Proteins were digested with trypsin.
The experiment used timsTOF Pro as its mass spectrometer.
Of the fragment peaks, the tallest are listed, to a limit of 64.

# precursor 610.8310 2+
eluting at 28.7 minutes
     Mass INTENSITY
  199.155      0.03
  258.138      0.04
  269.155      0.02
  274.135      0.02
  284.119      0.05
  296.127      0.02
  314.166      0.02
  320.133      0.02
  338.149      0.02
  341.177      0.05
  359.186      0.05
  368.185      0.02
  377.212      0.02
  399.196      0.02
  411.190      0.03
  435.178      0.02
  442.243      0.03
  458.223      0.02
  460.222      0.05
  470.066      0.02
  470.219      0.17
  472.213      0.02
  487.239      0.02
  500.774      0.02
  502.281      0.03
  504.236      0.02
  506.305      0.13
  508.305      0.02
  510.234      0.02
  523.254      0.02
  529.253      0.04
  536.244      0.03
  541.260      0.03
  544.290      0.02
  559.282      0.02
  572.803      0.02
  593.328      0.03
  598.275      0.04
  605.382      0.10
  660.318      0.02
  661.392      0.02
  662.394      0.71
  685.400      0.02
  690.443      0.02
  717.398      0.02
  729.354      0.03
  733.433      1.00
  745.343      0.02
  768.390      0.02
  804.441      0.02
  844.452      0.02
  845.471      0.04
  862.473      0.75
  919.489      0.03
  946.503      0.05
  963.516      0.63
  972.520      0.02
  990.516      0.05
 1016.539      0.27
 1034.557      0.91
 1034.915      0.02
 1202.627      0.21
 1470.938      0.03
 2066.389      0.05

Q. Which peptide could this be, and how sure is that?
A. SVATEAGVFAIR 99%

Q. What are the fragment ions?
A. 733.43 [y7], 1034.56 [y10], 862.47 [y8], 662.39 [y6], 963.52 [y9], 1016.54 [y10-H2O], 470.22 [b5-H2O], 506.31 [y4], 605.38 [y5], 946.50 [y9-NH3], 359.19 [b4], 341.18 [b4-H2O], 598.28 [b7-H2O], 541.26 [b6-H2O], 844.45 [y8-H2O]

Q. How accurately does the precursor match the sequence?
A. The calculated value is m/z 610.8353, and the resulting error is -7.1 ppm.

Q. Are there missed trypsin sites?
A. No missed sites.

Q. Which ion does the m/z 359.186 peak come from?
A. The signal at m/z 359.186 is annotated b4: the first 4 residues (SVAT), charge 1+.

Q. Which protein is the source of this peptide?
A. 26S proteasome regulatory subunit 7 homolog (PDIGIT_LOCUS4558, A0A9W4U9Z1), residues 393 to 404.